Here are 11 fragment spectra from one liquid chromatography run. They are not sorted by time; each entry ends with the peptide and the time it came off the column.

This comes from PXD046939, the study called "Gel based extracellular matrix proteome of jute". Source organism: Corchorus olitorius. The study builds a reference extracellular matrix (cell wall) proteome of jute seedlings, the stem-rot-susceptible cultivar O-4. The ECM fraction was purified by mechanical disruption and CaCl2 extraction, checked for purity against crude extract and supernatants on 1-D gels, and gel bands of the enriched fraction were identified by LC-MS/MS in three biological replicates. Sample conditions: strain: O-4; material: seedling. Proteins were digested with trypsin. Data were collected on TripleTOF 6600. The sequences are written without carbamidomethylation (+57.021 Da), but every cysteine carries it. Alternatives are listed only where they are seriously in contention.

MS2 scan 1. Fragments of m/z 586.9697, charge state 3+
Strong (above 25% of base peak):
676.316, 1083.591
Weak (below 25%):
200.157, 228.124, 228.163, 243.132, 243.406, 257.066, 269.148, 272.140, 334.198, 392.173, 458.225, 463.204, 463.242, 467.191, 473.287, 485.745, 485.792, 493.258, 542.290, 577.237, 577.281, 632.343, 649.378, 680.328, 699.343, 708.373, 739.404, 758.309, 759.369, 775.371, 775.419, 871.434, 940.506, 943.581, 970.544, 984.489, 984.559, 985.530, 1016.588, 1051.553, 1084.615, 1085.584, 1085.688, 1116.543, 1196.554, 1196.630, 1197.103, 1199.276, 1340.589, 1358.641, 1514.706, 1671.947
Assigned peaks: 676.316 = y6 | 1083.591 = b9 | 577.237 = y5 | 984.489 = b8 | 775.371 = y7 | 392.173 = y3 | 708.373 = b6 | 1051.553 = y9 | 542.290 = b9 2+ | 463.204 = y4 | 577.281 = b5-H2O | 871.434 = b7 | 458.225 = b4 | 1514.706 = y13-NH3 | 228.163 = b2
ID: VKDDHLYIVVNAGCR
Confidence in the match: 99%
Other contenders: none in contention
RT (min): 30.9

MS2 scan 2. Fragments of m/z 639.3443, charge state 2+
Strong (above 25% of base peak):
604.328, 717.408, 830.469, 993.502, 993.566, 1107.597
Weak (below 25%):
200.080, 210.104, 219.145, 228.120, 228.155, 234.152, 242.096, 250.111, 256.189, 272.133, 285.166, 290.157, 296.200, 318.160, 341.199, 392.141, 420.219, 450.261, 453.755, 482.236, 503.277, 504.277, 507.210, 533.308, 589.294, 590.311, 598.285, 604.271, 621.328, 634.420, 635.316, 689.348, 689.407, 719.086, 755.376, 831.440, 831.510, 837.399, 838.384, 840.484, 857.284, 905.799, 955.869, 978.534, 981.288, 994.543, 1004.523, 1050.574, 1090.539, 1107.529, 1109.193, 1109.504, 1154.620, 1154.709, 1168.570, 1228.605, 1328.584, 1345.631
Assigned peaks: 717.408 = y6 | 604.328 = y5 | 993.566 = y8 | 1107.597 = y9 | 285.166 = b3 | 503.277 = y4 | 290.157 = y2
ID: AVNYLLTNVDR
Confidence in the match: 99%
Other contenders: none in contention
RT (min): 35.9

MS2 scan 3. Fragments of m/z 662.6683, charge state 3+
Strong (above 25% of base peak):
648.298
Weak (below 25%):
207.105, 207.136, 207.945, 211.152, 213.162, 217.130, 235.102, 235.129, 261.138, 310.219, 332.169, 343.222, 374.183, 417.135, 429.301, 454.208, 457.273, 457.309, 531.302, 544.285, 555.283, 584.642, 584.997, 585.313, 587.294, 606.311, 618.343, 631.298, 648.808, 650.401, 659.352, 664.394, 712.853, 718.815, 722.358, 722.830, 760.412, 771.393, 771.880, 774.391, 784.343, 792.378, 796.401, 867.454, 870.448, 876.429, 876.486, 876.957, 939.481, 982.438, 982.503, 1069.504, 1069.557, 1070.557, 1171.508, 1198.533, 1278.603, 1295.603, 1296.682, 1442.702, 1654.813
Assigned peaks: 648.298 = y10 2+ | 1295.603 = y10 | 207.105 = a2 | 1442.702 = y11 | 796.401 = y6 | 771.393 = y12 2+ | 648.808 = y10 2+ M+1 | 659.352 = y5 | 235.102 = b2 | 531.302 = y4 | 457.273 = internal FPLV | 1198.533 = y9 | 876.429 = y14 2+ | 982.503 = y7 | 1069.504 = y8 | 332.169 = b3 | 712.853 = y11-H2O 2+ | 213.162 = internal LV | 867.454 = y14-H2O 2+ | 1278.603 = y10-NH3 | 784.343 = b13-NH3 2+ | 1654.813 = y13
ID: SFPLVFPESWHQENLR
Confidence in the match: 99%
Other contenders: none in contention
RT (min): 38.6

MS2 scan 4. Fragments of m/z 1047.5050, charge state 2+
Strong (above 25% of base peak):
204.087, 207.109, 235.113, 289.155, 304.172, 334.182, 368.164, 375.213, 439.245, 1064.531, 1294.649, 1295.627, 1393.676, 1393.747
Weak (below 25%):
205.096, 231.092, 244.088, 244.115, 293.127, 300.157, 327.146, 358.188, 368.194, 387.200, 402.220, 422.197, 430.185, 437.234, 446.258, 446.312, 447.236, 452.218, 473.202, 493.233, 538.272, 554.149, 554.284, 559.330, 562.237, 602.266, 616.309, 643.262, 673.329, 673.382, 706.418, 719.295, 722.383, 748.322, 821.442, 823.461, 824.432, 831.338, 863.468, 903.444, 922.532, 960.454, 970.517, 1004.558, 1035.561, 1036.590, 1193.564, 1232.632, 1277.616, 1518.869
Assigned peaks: 1294.649 = y11 | 334.182 = b3 | 304.172 = internal VFG | 235.113 = b2 | 368.164 = internal FGY | 207.109 = a2 | 1064.531 = y9 | 375.213 = y3 | 1393.676 = y12 | 1277.616 = y11-NH3 | 821.442 = y7 | 706.418 = y6 | 559.330 = y5 | 538.272 = b5 | 446.258 = y4 | 493.233 = internal YVTE | 300.157 = internal LAD | 358.188 = y3-NH3 | 1193.564 = y10
ID: YAVFGYVTENEDFLADLK
Confidence in the match: 99%
Other contenders: none in contention
RT (min): 40.0

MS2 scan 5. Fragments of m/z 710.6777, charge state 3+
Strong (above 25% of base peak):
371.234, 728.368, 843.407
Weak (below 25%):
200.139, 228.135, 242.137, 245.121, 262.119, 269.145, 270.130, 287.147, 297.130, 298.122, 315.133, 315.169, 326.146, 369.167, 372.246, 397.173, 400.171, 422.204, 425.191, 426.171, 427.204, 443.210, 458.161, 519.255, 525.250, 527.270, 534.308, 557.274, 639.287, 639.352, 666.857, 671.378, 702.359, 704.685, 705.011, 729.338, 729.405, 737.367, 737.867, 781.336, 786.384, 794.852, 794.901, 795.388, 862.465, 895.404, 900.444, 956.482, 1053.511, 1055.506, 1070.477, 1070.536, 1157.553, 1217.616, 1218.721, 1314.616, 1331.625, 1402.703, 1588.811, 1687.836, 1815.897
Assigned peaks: 843.407 = y7 | 728.368 = y6 | 371.234 = y3 | 426.171 = b3-NH3 | 1687.836 = y15 | 298.122 = b2-NH3 | 1070.536 = y9 | 1217.616 = y10 | 534.308 = y4 | 956.482 = y8 | 287.147 = a2 | 705.011 = prec-NH3 3+ | 297.130 = b2-H2O | 443.210 = b3 | 1331.625 = y11 | 525.250 = b4-NH3 | 262.119 = internal NF | 895.404 = b8-H2O | 639.287 = b5-H2O | 200.139 = internal QV-CO | 704.685 = prec-H2O 3+ | 786.384 = y14-NH3 2+ | 422.204 = y7 2+ | 1815.897 = y16 | 425.191 = b3-H2O | 1314.616 = y11-NH3 | 794.901 = y14 2+ | 781.336 = b7-H2O | 1157.553 = b10-NH3 | 1402.703 = y12 | 671.378 = y5 | 315.133 = b2 | 1588.811 = y14 | 527.270 = y9-NH3 2+ | 1053.511 = y9-NH3 | 228.135 = internal QV | 737.367 = y13 2+
ID: QWQVDAANFNIDGHYPVR
Confidence in the match: 99%
Other contenders: none in contention
RT (min): 37.3

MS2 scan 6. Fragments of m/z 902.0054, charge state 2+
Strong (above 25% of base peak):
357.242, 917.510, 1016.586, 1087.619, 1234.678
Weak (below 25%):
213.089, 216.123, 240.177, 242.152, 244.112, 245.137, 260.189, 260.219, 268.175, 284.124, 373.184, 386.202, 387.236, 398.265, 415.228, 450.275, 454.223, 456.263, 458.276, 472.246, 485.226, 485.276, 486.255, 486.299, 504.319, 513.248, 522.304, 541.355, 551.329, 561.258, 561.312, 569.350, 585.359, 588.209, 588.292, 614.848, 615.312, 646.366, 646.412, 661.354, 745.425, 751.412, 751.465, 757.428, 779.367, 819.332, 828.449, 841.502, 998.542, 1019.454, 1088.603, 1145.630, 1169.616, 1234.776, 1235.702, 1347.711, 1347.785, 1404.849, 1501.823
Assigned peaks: 357.242 = y3 | 917.510 = y9 | 1234.678 = y12 | 1016.586 = y10 | 1087.619 = y11 | 1501.823 = y15 | 504.319 = y4 | 415.228 = internal PGIF | 260.189 = y2 | 646.412 = y6 | 751.412 = y15 2+ | 1347.785 = y13 | 456.263 = b5 | 569.350 = b6 | 242.152 = internal VAA | 551.329 = b6-H2O | 998.542 = y10-H2O
ID: TSLPGIFAVGDVAAFPLK
Confidence in the match: 99%
Other contenders: none in contention
RT (min): 40.5

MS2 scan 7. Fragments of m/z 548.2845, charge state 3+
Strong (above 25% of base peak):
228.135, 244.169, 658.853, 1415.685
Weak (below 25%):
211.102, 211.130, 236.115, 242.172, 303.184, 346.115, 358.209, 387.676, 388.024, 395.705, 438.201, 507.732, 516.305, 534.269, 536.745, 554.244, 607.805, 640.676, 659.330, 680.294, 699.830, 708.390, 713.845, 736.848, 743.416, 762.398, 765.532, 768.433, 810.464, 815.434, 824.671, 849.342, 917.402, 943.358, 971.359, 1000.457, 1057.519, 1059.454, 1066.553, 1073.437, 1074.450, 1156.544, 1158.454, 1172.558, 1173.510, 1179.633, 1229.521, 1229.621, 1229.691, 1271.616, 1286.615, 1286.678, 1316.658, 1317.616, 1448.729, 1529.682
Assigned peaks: 244.169 = y2 | 228.135 = b2 | 1415.685 = y12 | 699.830 = y12-NH3 2+ | 815.434 = y7 | 346.115 = internal CGQ | 211.102 = b2-NH3 | 1286.615 = b11 | 1066.553 = y9 | 1229.621 = y10 | 1316.658 = y11
ID: LNVSYNHLCGQLPK
Confidence in the match: 99%
Other contenders: none in contention
RT (min): 33.0

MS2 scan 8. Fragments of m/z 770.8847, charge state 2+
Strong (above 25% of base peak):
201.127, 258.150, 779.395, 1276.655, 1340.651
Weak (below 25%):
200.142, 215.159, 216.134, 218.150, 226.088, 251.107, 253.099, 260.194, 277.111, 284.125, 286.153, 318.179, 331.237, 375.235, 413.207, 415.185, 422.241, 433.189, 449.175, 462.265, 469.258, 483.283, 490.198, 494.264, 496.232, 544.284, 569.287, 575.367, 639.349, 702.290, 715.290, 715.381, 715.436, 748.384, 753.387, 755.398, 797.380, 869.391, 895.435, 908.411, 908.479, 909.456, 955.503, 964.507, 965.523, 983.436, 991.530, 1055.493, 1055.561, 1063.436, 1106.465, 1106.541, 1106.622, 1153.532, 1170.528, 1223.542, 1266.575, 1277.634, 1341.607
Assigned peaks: 1340.651 = y12 | 258.150 = b3 | 1276.655 = y12-CH4SO | 201.127 = b2 | 779.395 = y7 | 1170.528 = y10 | 462.265 = y4 | 1106.541 = y10-CH4SO | 1055.493 = y9 | 260.194 = y2 | 908.411 = y8 | 449.175 = internal DFEG | 375.235 = y3 | 1153.532 = y10-NH3 | 1266.575 = y11-NH3
ID: TVGLDFEGM(ox)ISDIK
Confidence in the match: 99%
Other contenders: none in contention
RT (min): 37.7

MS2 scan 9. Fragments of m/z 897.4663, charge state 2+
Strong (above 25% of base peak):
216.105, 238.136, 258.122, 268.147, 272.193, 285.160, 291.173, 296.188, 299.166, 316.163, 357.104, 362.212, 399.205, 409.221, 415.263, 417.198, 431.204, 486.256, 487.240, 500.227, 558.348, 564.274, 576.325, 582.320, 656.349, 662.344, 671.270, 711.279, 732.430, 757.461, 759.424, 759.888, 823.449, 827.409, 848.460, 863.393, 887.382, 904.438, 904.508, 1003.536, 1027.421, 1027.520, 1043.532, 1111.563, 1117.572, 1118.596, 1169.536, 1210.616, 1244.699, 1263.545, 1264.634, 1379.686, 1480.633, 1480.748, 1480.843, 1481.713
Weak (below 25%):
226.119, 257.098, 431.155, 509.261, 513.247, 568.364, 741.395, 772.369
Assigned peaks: 1117.572 = y12 | 1480.748 = y15 | 576.325 = y5 | 904.508 = y9 | 417.198 = internal SITD | 558.348 = y5-H2O | 1264.634 = y13 | 1379.686 = y14 | 362.212 = y3 | 1003.536 = y10 | 296.188 = b3-H2O | 1043.532 = y11-NH3 | 415.263 = b4 | 732.430 = y7
ID: ISITDFGGVGDGVTLNTK
Confidence in the match: 99%
Other contenders: none in contention
RT (min): 38.1

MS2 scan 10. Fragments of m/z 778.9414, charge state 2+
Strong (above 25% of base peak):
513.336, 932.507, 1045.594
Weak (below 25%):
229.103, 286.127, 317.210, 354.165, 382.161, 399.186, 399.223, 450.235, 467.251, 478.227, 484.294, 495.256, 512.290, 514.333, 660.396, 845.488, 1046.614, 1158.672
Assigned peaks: 932.507 = y9 | 1045.594 = y10 | 513.336 = y5 | 845.488 = y8 | 382.161 = b4-NH3 | 660.396 = y6 | 1046.614 = y10 M+1 | 512.290 = b5 | 399.186 = b4 | 317.210 = y3 | 1158.672 = y11 | 495.256 = b5-NH3 | 514.333 = y5 M+1
ID: LGNNLLSGQFPVGIK
Confidence in the match: 99%
Other contenders: none in contention
RT (min): 38.4

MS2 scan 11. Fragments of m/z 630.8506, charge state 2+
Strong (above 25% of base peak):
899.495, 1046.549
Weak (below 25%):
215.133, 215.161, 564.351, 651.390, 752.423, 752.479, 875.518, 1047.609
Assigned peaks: 1046.549 = y8 | 899.495 = y7 | 752.423 = y6 | 215.133 = b2 | 651.390 = y5 | 564.351 = y4
ID: TLFFTSLLYR
Confidence in the match: 99%
Other contenders: none in contention
RT (min): 40.1